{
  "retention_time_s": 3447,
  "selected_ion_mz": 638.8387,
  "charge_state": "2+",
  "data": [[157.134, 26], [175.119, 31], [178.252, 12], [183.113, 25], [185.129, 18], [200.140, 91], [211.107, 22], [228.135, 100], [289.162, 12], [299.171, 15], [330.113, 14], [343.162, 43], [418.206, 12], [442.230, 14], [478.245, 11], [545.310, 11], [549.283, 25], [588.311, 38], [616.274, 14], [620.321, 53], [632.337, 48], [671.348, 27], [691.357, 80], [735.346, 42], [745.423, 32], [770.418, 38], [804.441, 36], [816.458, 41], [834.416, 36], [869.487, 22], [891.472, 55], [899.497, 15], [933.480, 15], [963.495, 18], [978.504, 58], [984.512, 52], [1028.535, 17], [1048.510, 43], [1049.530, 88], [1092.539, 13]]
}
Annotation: 228.135 = b2, 200.140 = a2, 691.357 = y7, 978.504 = y10, 891.472 = y9, 620.321 = y6, 804.441 = y8, 175.119 = y1, 157.134 = int(LA-CO), 549.283 = y5, 211.107 = b2-NH3, 185.129 = int(LA), 299.171 = b3, 478.245 = y4
Potential peptides:
* LNASSLAAATMAR | 99%
Modified residues: none
Elemental formula: C52H93N17O18S
Calculated mass: 1275.6605 Da
Precursor mass error: +1.8 ppm
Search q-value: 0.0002
Order taken from the database: L1-N2, T10-A12

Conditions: The material is from Moorella thermoacetica ATCC 39073. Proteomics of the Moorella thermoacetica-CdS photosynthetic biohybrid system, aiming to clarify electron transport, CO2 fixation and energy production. Proteins extracted with 1% SDS and 8 M urea, sonicated, trypsin digested, C18 spin column cleanup; EASY-nano-LC 1200 coupled to Orbitrap Fusion Lumos, DDA, label-free. Digestion enzyme: trypsin. Setup: Orbitrap Fusion Lumos, HCD.